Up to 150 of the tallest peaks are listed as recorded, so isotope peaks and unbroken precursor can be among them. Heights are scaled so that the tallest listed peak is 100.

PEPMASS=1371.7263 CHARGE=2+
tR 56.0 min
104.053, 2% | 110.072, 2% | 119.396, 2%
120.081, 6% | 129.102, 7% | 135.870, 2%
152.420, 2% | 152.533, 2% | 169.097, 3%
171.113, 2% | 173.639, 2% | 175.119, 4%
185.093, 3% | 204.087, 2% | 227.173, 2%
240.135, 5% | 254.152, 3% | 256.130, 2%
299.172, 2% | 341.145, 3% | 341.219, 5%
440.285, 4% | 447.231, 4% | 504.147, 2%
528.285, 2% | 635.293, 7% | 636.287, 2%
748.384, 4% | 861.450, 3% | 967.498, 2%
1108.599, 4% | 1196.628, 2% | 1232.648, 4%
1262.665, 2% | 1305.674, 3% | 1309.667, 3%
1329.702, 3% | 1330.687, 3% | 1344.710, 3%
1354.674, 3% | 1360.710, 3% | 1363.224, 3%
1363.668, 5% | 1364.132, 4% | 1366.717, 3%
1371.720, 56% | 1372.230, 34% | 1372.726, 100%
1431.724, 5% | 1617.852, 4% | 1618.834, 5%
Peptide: IINVLNEESLSVAELQEILGMGQSR (prob. 90%)
Mods: none
Chemical formula: C117H200N32O41S
Monoisotopic mass: 2741.4269 Da
Explained intensity: 70%
Bond coverage: 11 of 24
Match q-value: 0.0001
Neutral mass: 2741.438 Da
Residues whose order the peaks leave open: L5-L10, S11-V12, E14-E17, G20-M21, G22-S24
Fragment ions: {"1372.726": "parent^2 iso2", "1371.720": "parent^2", "1372.230": "parent^2 iso1", "635.293": "y6", "341.219": "b3", "1431.724": "y13", "440.285": "b4", "447.231": "y4", "1617.852": "y15", "175.119": "y1", "748.384": "y7", "1108.599": "b10-NH3", "1363.224": "parent-NH3^2", "1360.710": "y12", "861.450": "y8", "227.173": "b2", "104.053": "imm(M)"}

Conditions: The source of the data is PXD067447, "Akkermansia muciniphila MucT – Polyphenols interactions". Material from Akkermansia muciniphila ATCC BAA-835 was analysed. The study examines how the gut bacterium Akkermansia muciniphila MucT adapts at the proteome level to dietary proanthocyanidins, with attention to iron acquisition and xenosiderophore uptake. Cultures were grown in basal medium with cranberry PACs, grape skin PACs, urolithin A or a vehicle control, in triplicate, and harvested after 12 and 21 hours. Recorded for this sample: strain: MucT (ATCC BAA-835); material: cells; medium: basal medium; treatment: vehicle control; time: 21 h. Proteolysis was carried out with trypsin. MS instrument: Orbitrap Exploris 480 | fragmentation: HCD.